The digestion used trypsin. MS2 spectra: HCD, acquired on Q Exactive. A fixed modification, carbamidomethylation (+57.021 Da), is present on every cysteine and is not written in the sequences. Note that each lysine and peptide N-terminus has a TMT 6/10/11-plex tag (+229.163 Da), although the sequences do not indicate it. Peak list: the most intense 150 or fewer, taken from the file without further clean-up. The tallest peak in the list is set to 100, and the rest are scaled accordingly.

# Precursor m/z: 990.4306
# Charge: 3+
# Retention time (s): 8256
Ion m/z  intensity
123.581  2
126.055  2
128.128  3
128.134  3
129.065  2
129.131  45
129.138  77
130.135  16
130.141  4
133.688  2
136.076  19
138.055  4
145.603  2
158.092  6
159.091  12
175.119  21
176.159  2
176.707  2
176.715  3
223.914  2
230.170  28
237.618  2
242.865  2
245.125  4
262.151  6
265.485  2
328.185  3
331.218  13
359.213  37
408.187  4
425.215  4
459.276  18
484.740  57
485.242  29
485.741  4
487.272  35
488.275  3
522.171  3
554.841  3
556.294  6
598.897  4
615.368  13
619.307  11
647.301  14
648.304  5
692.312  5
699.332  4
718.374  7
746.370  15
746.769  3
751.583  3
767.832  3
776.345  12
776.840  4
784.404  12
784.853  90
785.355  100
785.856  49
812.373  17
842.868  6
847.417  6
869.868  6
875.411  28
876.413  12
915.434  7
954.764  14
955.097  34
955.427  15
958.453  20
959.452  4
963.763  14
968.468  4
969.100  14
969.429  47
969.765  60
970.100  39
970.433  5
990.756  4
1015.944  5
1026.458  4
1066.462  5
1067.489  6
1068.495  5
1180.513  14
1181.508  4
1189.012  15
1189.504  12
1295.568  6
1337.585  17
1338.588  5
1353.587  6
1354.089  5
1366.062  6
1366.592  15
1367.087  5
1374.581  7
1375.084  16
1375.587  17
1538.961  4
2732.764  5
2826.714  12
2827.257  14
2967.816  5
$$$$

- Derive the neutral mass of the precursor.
  The calculation (m/z − 1.00728) × 3 returns 2968.270 Da.

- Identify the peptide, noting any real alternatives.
  EQCVEM[+15.9949]YTDGQWNDRNCLYSR [confident]

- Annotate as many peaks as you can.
  128.13: tag reporter; 128.13: tag reporter; 129.13: tag reporter; 129.14: tag reporter; 130.14: tag reporter; 130.14: tag reporter; 136.08: Y immonium; 158.09: y1-NH3; 159.09: W immonium; 175.12: y1; 230.17: intact tag; 245.13: y2-NH3; 262.15: y2; 331.22: a1; 359.21: b1; 408.19: y3-NH3; 425.22: y3; 459.28: a2; 484.74: y7++; 485.24: y7++ 13C; 485.74: y7++ 13C2; 487.27: b2; 488.28: b2 13C; 619.31: a3; 647.30: b3; 648.30: b3 13C; 692.31: y10++; 718.37: a4; 746.37: b4; 776.35: y12-NH3++; 776.84: y12-NH3++ 13C; 784.85: y12++; 785.36: y12++ 13C; 785.86: y12++ 13C2; 812.37: y6; 847.42: a5; 875.41: b5; 876.41: b5 13C; 958.45: b6-CH4SO; 959.45: b6-CH4SO 13C; 968.47: y7; 969.10: precursor-CH4SO+++; 1180.51: y9-NH3; 1181.51: y9-NH3 13C; 1337.59: b9-CH4SO; 1338.59: b9-CH4SO 13C; 1366.59: y10-NH3

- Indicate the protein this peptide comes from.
  Pulmonary surfactant-associated protein A1 (SFTPA1, Q8IWL2), residues 222 to 242; the same sequence is also encoded elsewhere (other genes: 1).

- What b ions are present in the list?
  b1, b2, b3, b4 and b5.

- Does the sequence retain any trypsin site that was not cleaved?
  1, on the C-terminal side of R15.

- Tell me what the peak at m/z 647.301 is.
  m/z 647.301 is assigned as b3, that is, the first 3 residues (EQC), charge 1+.